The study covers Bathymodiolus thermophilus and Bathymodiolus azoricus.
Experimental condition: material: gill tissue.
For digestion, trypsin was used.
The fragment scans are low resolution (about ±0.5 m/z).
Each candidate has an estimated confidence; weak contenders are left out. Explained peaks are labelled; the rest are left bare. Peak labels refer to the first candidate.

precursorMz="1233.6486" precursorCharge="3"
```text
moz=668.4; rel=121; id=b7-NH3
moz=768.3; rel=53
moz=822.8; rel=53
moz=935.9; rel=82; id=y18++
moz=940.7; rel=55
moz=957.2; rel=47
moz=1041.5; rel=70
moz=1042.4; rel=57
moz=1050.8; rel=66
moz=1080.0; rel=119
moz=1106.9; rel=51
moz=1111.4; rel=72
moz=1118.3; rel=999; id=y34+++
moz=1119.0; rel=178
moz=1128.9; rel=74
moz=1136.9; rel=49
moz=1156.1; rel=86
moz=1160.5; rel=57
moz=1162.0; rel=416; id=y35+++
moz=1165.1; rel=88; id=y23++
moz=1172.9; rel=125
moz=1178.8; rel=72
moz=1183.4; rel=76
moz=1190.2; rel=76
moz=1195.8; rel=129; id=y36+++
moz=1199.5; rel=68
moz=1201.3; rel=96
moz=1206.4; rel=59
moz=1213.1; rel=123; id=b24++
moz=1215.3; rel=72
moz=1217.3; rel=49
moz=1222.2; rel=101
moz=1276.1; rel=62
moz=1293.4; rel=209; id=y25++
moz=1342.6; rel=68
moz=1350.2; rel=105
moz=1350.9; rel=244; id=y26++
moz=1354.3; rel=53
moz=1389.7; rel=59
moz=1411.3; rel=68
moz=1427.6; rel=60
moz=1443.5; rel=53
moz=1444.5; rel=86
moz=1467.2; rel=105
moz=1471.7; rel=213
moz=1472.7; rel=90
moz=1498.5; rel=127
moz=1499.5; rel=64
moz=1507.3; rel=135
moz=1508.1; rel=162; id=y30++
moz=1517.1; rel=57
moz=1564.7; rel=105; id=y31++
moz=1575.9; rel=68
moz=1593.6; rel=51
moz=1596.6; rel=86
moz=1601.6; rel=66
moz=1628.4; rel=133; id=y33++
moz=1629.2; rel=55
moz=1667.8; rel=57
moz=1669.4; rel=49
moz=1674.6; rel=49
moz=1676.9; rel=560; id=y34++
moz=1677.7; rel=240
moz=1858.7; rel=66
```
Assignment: NTMPAGIAGADDEKASGIELIITRPLGGAQLTAN(deam)FGK
Estimated probability: 0.60
Other candidates: NTMPAGIAGADDEKASGIELIITRPLGGAQ(deam)LTANFGK (0.15); NTMPAGIAGADDEKASGIELIITRPLGGAQLTANFGK selected as M+1 (0.05)
Neutral mass: 3697.924 Da